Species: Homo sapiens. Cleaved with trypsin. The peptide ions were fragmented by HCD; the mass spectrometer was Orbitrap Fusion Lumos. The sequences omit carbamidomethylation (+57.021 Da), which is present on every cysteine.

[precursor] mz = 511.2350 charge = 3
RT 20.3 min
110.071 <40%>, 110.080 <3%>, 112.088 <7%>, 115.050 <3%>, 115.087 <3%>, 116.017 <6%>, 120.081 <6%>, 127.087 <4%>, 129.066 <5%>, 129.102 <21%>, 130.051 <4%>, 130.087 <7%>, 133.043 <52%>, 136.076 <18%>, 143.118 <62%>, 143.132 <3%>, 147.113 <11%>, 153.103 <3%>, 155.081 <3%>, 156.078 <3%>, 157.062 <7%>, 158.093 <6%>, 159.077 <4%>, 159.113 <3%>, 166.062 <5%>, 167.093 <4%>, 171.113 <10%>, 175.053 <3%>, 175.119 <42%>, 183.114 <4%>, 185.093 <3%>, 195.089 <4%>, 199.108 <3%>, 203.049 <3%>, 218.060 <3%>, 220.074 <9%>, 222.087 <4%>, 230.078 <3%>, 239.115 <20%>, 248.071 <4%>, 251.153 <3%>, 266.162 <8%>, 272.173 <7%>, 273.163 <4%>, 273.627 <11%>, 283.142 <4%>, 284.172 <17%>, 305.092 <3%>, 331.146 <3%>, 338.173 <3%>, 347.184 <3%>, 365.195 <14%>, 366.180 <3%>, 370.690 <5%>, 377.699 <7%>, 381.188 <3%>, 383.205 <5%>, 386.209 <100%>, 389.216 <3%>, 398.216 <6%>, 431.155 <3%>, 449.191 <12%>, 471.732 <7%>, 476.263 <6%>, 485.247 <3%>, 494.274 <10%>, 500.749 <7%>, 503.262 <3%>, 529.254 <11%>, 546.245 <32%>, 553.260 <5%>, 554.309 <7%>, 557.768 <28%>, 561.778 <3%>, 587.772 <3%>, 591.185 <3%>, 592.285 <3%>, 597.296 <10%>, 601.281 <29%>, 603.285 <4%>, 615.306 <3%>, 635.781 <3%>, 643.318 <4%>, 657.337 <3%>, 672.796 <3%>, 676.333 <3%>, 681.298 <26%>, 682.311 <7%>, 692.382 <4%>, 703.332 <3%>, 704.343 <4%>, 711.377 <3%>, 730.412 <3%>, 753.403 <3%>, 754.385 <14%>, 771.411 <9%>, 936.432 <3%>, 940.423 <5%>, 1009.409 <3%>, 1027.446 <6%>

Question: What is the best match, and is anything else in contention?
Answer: GICSGGGGDPERVDR
Estimated probability: 0.99

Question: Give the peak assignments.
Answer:
| m/z | ion |
|---|---|
| 175.119 | y1 |
| 389.216 | y3 |
| 273.163 | y4++ |
| 771.411 | y6 |
| 386.209 | y6++ |
| 500.749 | y9++ |
| 529.254 | y10++ |
| 557.768 | y11++ |
| 601.281 | y12++ |
| 681.298 | y13++ |
| 171.113 | b2 |
| 331.146 | b3 |
| 158.093 | y1-NH3 |
| 657.337 | y5-NH3 |
| 753.403 | y6-H2O |
| 754.385 | y6-NH3 |
| 377.699 | y6-NH3++ |
| 592.285 | y12-H2O++ |
| 153.103 | b2-H2O |
| 143.118 | a2 |
| 115.050 | GG internal |
| 220.074 | CS-CO internal |
| 230.078 | GGD internal |
| 248.071 | CS internal |
| 305.092 | CSG internal |
| 365.195 | PER-H2O internal |
| 383.205 | PER internal |
| 597.296 | PERVD internal |
| 112.088 | immonium R-NH3 |
| 133.043 | immonium C(cam) |

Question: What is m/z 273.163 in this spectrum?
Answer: m/z 273.163 is assigned as y4++, that is, the last 4 residues (RVDR), charge 2+.